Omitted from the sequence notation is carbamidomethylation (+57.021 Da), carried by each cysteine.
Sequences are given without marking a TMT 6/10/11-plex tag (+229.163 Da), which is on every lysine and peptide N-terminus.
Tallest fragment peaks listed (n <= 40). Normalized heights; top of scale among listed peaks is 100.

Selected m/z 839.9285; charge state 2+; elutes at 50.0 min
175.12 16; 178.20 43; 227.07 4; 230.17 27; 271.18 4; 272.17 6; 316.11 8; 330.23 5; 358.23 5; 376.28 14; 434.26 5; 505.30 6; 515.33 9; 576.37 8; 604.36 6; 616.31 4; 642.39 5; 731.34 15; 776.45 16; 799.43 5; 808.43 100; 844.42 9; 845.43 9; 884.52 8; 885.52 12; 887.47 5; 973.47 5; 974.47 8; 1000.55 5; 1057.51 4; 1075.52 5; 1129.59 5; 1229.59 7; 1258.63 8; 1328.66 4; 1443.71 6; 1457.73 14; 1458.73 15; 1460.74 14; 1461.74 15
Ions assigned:
175.12  y1
358.23  b1
616.31  b3
731.34  b4
844.42  b5
973.47  b6
271.18  y2-17
642.39  y6-64
884.52  y8-64
330.23  a1
230.17  tag ion
845.43  b5 13C
Possible sequences: {"QEEDLETM(+15.99)AVLR": "90%"}
Chemical formula: C67[13C]4H120N17[15N]O26S
Calculated monoisotopic mass: 1677.8446 Da
Error: -1.3 ppm
Intensity explained: 24%
Bond coverage: 6 of 11
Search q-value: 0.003
Protein: Optineurin (Optn, Q8K3K8)
Protein positions: 457-468
Species: Mus musculus
Order taken from the database: T7-L11

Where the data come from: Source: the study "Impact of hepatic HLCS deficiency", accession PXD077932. The analysed material came from Mus musculus. Sample details: run type: fraction series; material: liver; genotype: Hlcs floxed; time: 24 h fasted; tmt mix: eGFP-injected control and iCre-injected Hlcs liver knockout; fraction: 13. Digestion of the proteins employed trypsin. MS instrument: Orbitrap Fusion Lumos | fragmentation: HCD.